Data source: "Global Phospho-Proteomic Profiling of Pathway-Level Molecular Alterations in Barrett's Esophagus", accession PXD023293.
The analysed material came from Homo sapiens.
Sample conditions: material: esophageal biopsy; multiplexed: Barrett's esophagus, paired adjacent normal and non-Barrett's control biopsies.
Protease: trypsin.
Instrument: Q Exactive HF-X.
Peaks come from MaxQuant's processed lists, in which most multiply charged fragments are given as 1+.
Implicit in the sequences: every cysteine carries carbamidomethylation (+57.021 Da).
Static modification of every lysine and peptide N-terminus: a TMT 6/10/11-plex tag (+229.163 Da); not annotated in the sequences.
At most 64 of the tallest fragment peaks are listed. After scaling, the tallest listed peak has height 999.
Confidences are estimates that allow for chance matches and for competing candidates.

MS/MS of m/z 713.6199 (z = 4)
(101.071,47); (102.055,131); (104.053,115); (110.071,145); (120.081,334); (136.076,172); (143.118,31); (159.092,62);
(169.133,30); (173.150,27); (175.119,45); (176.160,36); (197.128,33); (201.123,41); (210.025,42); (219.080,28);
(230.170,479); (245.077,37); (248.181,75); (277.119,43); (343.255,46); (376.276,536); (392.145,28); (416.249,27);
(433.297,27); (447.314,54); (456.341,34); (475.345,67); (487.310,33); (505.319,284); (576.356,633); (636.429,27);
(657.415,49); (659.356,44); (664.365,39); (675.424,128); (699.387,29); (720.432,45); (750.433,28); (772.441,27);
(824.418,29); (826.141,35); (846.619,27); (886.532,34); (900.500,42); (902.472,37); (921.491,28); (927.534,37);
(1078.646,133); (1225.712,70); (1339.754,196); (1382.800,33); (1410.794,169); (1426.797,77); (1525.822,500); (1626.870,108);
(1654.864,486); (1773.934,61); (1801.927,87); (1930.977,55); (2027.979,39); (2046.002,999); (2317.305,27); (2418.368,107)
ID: WGFTKFNADEFEDMVAEK (very high)
PTMs: only the fixed ones | Calculated mass: 2850.4507 Da | Bonds covered: 14 of 17 | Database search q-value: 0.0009 | Source protein: Large ribosomal subunit protein uL16 (RPL10, P27635) | Protein's organism: Homo sapiens
Marked peaks:
* 376.28 = y1
* 505.32 = y2
* 576.36 = y3
* 675.42 = y4
* 921.49 = y6
* 416.25 = b1
* 1078.65 = b5
* 1225.71 = b6
* 1339.75 = b7
* 1410.79 = b8
* 1525.82 = b9
* 1654.86 = b10
* 1801.93 = b11
* 1930.98 = b12
* 2046.00 = b13
* 487.31 = y2-H2O
* 657.42 = y4-H2O
* 2027.98 = b13-H2O
* 1382.80 = a8
* 1626.87 = a10
* 1773.93 = a11
* 245.08 = internal DE
* 277.12 = internal EF
* 392.15 = internal DEF
* 102.06 = imm(E)
* 104.05 = imm(M)
* 120.08 = imm(F)
* 159.09 = imm(W)
* 230.17 = tag ion